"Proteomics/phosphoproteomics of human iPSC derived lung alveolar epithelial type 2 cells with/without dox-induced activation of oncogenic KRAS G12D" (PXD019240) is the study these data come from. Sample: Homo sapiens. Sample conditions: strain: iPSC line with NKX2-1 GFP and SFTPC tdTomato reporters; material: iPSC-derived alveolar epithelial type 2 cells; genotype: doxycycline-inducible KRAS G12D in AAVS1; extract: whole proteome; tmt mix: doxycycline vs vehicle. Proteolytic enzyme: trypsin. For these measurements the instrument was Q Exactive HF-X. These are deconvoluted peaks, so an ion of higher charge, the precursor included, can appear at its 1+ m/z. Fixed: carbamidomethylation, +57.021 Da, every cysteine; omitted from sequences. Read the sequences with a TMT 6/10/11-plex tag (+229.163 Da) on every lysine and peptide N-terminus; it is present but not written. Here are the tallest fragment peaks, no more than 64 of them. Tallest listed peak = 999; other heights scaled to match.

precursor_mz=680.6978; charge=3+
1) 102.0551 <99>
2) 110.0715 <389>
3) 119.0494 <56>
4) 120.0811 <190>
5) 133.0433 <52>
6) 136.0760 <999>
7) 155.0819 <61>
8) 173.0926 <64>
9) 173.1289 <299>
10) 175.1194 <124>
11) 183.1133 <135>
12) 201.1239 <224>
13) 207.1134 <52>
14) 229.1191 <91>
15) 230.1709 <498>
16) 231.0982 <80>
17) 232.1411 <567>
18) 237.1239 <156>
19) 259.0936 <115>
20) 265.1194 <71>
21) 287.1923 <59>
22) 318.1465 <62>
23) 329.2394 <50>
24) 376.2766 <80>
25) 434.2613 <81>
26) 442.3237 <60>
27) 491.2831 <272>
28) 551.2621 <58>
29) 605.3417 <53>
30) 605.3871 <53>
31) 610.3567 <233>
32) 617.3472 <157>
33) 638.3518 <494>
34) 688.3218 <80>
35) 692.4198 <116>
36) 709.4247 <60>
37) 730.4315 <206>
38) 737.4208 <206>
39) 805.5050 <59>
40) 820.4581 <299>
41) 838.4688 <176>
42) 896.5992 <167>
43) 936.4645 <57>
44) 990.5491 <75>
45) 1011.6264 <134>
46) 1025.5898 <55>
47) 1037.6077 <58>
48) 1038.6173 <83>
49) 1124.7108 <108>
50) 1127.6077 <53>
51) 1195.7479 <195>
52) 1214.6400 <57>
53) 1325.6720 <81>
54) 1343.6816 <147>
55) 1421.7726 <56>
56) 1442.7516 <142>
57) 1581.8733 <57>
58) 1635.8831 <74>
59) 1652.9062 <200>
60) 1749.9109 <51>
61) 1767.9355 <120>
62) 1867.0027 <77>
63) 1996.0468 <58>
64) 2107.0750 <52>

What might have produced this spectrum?
VLYSLYGVVEHSGTMR (almost certain, 99%)

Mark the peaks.
102.0551 is Imm-E | 110.0715 is Imm-H | 136.0760 is Imm-Y | 175.1194 is y_1 | 230.1709 is cleaved tag | 329.2394 is b_1 | 442.3237 is b_2 | 551.2621 is y_5 | 605.3871 is b_3 | 688.3218 is y_6 | 692.4198 is b_4 | 805.5050 is b_5 | 1025.5898 is b_7

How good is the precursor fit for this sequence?
A theoretical m/z of 680.6977 puts the error at +0.1 ppm.

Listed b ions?
b1, b2, b3, b4, b5 and b7.

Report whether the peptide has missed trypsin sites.
No missed sites.